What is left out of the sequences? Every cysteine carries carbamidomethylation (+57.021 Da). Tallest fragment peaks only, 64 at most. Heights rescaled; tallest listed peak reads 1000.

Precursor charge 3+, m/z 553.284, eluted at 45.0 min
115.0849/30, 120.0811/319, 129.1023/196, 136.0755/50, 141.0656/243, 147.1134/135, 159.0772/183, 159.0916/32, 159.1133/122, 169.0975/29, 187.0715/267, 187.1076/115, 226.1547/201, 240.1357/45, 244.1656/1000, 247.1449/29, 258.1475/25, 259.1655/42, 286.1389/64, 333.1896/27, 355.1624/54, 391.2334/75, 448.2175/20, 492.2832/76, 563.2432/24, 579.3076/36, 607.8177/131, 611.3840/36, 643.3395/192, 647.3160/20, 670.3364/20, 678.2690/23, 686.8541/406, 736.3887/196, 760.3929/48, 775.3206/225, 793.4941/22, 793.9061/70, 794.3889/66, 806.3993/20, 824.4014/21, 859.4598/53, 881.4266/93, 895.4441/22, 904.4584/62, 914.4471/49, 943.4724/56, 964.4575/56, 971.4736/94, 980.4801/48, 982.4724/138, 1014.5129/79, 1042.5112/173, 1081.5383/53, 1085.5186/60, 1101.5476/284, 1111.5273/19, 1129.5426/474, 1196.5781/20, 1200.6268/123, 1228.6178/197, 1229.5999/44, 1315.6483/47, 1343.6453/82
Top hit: ADVSAGPRPWETFPK
Posterior probability: 0.99
Also possible: none
Mods: none
Calculated monoisotopic mass: 1656.8260 Da
Explained intensity: 55%
Bond coverage: 11 of 14
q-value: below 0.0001
Protein: DUF7905 domain-containing protein (SMACR_00486, A0A8S9A2P6)
Protein positions: 415-429
Organism: Sordaria macrospora
Peak labels: {"imm F": 120.08, "y1-H2O": 129.10, "y1": 147.11, "a2": 159.08, "imm W": 159.09, "internal VS-CO": 159.11, "internal VS-H2O": 169.10, "b2": 187.07, "internal VS": 187.11, "y2-H2O": 226.15, "y2": 244.17, "a3": 258.15, "b3": 286.14, "b4-H2O": 355.16, "y3": 391.23, "y4": 492.28, "y9²⁺": 579.31, "y10²⁺": 607.82, "y11²⁺": 643.34, "y12²⁺": 686.85, "y13²⁺": 736.39, "y14²⁺": 793.91, "y7": 904.46}

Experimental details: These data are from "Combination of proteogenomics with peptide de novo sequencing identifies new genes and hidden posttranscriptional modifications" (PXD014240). Organism(s): Sordaria macrospora. The sample: strain: R19027 (wild type); genotype: wild type; genome: PRJNA391581; material: mycelium; time: 7 days; medium: BMM liquid medium; method: trypsin digestion, pH 8. Proteolytic enzyme: trypsin.